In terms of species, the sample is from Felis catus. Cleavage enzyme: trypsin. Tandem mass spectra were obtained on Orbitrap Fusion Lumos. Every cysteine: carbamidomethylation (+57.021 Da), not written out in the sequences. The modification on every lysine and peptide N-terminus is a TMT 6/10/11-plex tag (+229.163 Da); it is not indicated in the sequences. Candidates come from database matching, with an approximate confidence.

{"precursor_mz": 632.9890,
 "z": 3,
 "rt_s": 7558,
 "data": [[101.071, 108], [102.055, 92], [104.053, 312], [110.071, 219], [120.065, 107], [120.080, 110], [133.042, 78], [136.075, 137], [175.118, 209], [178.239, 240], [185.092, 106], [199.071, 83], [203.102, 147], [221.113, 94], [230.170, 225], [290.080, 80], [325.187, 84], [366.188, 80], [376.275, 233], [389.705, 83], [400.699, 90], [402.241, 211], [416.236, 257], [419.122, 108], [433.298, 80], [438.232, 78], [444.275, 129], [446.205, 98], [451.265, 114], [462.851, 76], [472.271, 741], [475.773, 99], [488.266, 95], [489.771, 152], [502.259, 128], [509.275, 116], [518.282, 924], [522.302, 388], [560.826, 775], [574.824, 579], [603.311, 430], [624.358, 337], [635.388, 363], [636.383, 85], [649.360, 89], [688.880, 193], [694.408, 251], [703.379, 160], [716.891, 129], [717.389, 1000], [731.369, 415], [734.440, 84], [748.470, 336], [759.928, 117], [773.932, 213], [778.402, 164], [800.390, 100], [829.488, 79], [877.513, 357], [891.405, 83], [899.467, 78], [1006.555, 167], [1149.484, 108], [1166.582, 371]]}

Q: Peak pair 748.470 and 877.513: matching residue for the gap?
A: Gap of 129.043 observed, consistent with residue mass 129.043 for glutamate (E).

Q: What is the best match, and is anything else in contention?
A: GGQMQCEELIAYLR
Reliability: almost certain, 99%

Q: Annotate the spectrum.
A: 101.071 = imm. Q, 102.055 = imm. E, 104.053 = imm. M, 133.042 = imm. C(cam), 136.075 = imm. Y, 175.118 = y1, 230.170 = intact tag, 419.122 = int(CEE), 444.275 = a3, 451.265 = y3, 472.271 = b3, 522.302 = y4, 603.311 = b4, 635.388 = y5, 703.379 = a5, 731.369 = b5, 748.470 = y6, 877.513 = y7, 891.405 = b6, 1006.555 = y8, 1149.484 = b8, 1166.582 = y9

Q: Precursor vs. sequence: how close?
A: The m/z calculates to 632.9885, so the error is +0.8 ppm.

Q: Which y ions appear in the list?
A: y1, y3, y4, y5, y6, y7, y8 and y9.